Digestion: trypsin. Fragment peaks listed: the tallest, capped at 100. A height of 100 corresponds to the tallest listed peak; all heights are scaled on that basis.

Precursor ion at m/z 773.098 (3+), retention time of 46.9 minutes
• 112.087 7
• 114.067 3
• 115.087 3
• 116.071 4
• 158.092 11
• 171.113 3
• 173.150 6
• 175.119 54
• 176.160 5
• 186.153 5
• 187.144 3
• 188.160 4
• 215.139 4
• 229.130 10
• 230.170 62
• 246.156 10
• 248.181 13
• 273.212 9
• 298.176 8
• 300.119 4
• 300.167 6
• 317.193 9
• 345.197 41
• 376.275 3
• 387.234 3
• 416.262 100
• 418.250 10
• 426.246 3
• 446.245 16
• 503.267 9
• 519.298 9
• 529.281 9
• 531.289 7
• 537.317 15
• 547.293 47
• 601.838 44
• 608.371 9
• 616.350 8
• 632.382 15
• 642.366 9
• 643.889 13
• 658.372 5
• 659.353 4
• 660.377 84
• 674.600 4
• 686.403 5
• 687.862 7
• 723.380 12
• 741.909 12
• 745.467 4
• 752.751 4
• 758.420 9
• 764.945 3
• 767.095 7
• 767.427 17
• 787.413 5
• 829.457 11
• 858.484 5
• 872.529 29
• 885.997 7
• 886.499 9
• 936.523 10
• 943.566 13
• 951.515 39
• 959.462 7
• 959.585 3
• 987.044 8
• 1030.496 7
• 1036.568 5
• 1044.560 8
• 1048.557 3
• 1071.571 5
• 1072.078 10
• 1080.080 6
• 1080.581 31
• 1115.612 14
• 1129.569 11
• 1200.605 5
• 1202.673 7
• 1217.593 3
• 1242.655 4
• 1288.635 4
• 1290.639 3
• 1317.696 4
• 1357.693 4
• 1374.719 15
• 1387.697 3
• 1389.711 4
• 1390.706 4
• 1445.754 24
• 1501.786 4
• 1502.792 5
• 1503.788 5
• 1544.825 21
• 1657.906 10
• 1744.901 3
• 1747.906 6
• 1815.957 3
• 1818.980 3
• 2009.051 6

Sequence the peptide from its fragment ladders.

Charge 3+ and m/z 773.098 put the neutral mass of the precursor at 2316.272 Da.

y series from the C-terminal end, starting value H2O + H+ (19.018):
y1 175.119: +156.101 = R
y2 246.156: +71.037 = A
y3 317.193: +71.037 = A
y4 416.262: +99.069 = V
y5 531.289: +115.027 = D
y7 959.585: +428.296 = possibly A + K(+229.16) (order not shown)
y9 1202.673: +243.088 = possibly D + Q, or E + N, or G + W (order not shown)
y10 1317.696: +115.023 = D
y11 1374.719: +57.023 = G
y12 1445.754: +71.035 = A
y13 1544.825: +99.071 = V
y14 1657.906: +113.081 = L/I
Spacing between the final y ion and MH+: 659.37 = a stretch of undetermined residues

b series, read from the N-terminus, starting from a proton (1.007):
b1 345.197: +344.190 = D with the terminal +229.16
b2 446.245: +101.048 = T
b3 547.293: +101.048 = T
b4 660.377: +113.084 = L/I
b6 872.529: +212.152 = possibly L/I + V (order not shown)
b7 943.566: +71.037 = A
b9 1115.612: +172.046 = possibly D + G (order not shown)

The steps fix (tmt)-DTTLLVAGD{243.088}{428.296}DVAAR, where a mass stands for residues that they leave open. Any L could be I.

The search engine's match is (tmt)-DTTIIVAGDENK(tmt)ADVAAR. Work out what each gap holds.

- EN: calculated 243.086, observed 243.088
- K(tmt)A: calculated 428.295, observed 428.296
The peptide's calculated mass is 2316.269 Da.

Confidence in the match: very high, 99%
Peak identities:
m/z 175.119: y1
m/z 246.156: y2
m/z 317.193: y3
m/z 416.262: y4
m/z 531.289: y5
m/z 959.585: y7
m/z 537.317: y8++
m/z 1202.673: y9
m/z 601.838: y9++
m/z 1317.696: y10
m/z 659.353: y10++
m/z 1374.719: y11
m/z 687.862: y11++
m/z 1445.754: y12
m/z 723.380: y12++
m/z 1544.825: y13
m/z 1657.906: y14
m/z 829.457: y14++
m/z 885.997: y15++
m/z 936.523: y16++
m/z 987.044: y17++
m/z 345.197: b1
m/z 446.245: b2
m/z 547.293: b3
m/z 660.377: b4
m/z 872.529: b6
m/z 943.566: b7
m/z 1115.612: b9
m/z 858.484: b12++
m/z 951.515: b14++
m/z 1036.568: b16++
m/z 1072.078: b17++
m/z 158.092: y1-NH3
m/z 229.130: y2-NH3
m/z 300.167: y3-NH3
m/z 1357.693: y11-NH3
m/z 529.281: b3-H2O
m/z 642.366: b4-H2O
m/z 418.250: a2
m/z 519.298: a3
m/z 632.382: a4
m/z 767.095: precursor-H2O+++
m/z 767.427: precursor-NH3+++
m/z 171.113: int VA
m/z 187.144: int TI-CO
m/z 215.139: int TI
m/z 658.372: int NK(tmt)AD
m/z 112.087: R-NH3 immonium
m/z 230.170: cleaved tag
m/z 886.499: y15++ iso1